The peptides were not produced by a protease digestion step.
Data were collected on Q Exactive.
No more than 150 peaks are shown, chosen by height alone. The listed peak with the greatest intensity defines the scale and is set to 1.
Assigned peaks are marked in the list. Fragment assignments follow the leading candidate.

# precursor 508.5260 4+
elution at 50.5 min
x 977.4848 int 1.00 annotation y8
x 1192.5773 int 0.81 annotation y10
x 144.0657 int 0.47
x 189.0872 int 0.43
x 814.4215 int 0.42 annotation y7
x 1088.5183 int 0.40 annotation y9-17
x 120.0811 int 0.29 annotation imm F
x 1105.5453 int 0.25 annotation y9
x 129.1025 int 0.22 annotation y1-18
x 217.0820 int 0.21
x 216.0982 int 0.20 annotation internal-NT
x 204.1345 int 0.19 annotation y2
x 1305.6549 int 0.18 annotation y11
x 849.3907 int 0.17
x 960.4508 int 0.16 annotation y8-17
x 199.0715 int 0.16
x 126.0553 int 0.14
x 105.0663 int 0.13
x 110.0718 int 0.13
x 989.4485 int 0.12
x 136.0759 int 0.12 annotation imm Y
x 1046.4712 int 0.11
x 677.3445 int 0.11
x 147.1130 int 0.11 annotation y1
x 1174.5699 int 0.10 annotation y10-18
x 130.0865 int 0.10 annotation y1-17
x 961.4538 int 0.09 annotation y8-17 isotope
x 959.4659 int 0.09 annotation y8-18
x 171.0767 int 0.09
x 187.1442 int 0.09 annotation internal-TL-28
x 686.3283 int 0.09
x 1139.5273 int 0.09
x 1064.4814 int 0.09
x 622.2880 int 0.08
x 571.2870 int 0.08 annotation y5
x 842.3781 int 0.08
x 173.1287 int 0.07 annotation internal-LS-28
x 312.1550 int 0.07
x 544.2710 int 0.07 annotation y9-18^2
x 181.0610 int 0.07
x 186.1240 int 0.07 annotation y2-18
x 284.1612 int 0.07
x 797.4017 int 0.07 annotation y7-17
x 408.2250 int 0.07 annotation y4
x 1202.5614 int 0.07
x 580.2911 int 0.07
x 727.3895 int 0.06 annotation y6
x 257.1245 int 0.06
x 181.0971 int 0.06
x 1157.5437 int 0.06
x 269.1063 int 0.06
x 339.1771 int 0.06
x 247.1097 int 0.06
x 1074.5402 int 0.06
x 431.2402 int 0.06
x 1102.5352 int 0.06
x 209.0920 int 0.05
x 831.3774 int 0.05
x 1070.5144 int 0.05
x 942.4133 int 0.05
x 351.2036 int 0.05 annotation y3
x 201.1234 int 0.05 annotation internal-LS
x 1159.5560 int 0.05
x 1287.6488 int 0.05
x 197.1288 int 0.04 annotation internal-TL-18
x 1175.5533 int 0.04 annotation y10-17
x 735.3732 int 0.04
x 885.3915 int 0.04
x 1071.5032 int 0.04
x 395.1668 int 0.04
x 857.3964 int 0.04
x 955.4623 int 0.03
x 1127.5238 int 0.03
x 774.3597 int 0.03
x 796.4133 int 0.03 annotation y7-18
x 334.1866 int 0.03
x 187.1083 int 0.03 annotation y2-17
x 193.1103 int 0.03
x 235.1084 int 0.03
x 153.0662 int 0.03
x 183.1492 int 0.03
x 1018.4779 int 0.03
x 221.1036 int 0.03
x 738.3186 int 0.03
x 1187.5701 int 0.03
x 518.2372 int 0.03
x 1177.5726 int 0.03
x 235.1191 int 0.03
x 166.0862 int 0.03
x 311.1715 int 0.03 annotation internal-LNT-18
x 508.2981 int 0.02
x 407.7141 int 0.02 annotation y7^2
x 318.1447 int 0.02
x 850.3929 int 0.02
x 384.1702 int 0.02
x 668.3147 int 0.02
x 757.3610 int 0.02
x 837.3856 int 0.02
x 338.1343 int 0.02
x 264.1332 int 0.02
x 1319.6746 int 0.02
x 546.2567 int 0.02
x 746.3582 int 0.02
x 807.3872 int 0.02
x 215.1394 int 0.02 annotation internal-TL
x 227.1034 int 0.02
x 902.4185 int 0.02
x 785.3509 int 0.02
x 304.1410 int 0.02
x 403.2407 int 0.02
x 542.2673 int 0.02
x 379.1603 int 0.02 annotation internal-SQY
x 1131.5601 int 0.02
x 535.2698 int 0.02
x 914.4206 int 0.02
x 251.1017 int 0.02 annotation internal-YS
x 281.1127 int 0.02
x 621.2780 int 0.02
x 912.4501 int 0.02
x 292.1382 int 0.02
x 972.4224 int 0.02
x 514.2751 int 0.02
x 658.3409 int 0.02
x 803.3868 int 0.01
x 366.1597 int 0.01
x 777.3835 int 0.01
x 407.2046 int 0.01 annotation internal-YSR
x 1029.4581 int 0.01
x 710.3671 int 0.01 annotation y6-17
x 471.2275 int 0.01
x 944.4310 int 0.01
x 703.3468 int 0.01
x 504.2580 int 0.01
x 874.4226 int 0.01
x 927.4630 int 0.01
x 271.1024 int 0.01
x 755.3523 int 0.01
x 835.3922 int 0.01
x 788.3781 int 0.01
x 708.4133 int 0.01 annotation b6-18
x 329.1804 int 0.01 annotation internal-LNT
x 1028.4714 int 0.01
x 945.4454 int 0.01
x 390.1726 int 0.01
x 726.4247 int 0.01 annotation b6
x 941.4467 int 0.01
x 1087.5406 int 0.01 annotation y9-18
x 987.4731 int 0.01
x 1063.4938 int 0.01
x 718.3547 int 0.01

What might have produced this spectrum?
LQRLNTLSQYSRYGFGK (high)

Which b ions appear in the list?
b6.